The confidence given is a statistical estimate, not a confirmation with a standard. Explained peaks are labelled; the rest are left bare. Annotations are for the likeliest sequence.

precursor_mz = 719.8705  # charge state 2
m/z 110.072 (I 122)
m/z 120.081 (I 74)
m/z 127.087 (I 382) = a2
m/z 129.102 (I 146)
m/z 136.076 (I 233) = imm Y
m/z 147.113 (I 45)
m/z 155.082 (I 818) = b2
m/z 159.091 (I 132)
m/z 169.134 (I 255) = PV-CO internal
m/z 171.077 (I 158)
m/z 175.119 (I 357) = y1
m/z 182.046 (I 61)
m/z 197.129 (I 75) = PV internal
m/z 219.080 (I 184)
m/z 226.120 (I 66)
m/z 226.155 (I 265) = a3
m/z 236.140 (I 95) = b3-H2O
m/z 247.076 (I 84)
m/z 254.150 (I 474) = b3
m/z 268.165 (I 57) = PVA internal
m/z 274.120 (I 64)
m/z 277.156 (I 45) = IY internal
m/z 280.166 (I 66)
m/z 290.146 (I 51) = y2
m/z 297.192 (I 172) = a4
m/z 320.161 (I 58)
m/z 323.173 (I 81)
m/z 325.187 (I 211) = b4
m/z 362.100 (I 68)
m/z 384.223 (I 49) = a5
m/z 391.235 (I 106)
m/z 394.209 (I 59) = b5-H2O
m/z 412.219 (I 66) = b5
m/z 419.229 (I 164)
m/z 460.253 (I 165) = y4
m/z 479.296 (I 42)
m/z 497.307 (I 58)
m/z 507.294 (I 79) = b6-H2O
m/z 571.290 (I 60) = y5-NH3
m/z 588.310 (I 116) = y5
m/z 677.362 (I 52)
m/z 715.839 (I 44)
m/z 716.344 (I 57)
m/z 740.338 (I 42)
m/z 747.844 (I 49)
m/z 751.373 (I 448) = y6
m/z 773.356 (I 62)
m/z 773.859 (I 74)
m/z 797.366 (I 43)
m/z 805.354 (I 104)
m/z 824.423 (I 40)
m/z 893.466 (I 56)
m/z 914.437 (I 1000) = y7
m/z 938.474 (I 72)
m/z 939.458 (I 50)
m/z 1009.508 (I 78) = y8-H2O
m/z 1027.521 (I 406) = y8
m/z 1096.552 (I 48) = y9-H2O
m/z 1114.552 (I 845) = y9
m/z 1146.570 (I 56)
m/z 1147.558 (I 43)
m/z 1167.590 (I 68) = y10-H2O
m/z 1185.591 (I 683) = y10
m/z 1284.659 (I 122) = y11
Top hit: GPVASIYYQGLDR (prob. 99%)
Modifications: none
Elemental formula: C65H99N17O20
Precursor error: +0.8 ppm
Explained intensity: 75%
Bonds covered: 10 of 12
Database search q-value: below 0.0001
Measured neutral mass: 1437.726 Da
Residues whose order the peaks leave open: G1-P2, G10-L11

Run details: The biological material was derived from Maribacter sp. MAR_2009_72. Cleavage enzyme: trypsin. Instrument: Q Exactive HF; fragmentation: HCD.